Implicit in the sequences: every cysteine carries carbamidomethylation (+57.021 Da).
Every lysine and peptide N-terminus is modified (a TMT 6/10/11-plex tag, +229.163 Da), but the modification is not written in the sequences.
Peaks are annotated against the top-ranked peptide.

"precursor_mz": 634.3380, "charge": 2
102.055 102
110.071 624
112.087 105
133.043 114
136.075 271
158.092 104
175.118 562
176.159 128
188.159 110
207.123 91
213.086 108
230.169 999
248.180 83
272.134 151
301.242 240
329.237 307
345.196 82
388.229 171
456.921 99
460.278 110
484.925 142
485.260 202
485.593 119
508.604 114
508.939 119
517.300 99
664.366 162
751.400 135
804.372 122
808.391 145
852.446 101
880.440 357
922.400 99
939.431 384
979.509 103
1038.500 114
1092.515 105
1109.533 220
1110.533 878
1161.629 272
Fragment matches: {"y1 +R": 175.118, "y3 +VN": 388.229, "y7": 808.391, "y8 +M": 939.431, "b1 +V": 329.237, "b2 +M": 460.278, "b3 +G": 517.300, "b4 +F": 664.366, "b5 +S": 751.400, "b6 +E": 880.440, "b7 +V": 979.509, "y1-17": 158.092, "y2-17": 272.134, "y8-17": 922.400, "a1": 301.242, "a6": 852.446, "imm E": 102.055, "imm R-17": 112.087, "whole tag": 230.169}
Potential peptides: {"VMGFSEVNR": "99%"}
Modified residues: only the fixed ones
Chemical formula: C52[13C]4H91N14[15N]O16S
Calculated mass: 1266.6593 Da
Explained intensity: 52%
Source protein: Uncharacterized protein (NEMVEDRAFT_v1g80747, A7RG60)
Order not fixed by the main ion series: none

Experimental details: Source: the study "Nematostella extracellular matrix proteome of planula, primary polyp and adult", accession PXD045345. The sample originates from Nematostella vectensis. Recorded for this sample: material: decellularized mesoglea (extracellular matrix). The peptides result from digestion with trypsin. The experiment used Q Exactive as its mass spectrometer.